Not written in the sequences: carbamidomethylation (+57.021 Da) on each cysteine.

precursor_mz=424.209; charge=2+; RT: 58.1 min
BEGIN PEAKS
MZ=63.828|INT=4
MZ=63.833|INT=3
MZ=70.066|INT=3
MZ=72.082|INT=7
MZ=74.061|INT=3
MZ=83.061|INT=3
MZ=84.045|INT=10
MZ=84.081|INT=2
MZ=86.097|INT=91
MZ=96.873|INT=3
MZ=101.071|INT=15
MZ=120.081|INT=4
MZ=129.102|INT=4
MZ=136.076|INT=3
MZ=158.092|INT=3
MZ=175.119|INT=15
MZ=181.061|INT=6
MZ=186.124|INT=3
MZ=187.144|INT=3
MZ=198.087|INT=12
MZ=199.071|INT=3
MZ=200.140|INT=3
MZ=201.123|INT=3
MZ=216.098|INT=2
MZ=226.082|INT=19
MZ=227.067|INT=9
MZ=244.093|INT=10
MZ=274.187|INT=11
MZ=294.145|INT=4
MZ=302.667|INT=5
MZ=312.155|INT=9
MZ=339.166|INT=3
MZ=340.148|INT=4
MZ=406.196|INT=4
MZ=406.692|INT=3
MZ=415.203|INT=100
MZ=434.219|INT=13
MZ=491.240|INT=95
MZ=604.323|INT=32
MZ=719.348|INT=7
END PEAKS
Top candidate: QDIGCVR (99%)
Mods: only the fixed ones
Elemental formula: C33H58N12O12S
Explained intensity: 84%
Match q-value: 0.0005
Precursor neutral mass: 846.403 Da
Peptide ends: one end was not made by the enzyme
Ion assignments: 415.203 prec-H2O²⁺; 491.240 y4; 86.097 immonium L/I; 604.323 y5; 226.082 b2-H2O; 175.119 y1; 101.071 a1; 434.219 y3; 274.187 y2; 244.093 b2; 84.045 immonium Q-NH3; 227.067 b2-NH3; 719.348 y6; 72.082 immonium V; 302.667 y5²⁺; 340.148 b3-NH3; 158.092 y1-NH3; 339.166 b3-H2O; 216.098 a2

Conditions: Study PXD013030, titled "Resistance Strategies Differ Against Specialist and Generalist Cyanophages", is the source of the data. Protein digestion was performed with trypsin. How were the spectra acquired? On Q Exactive, using HCD.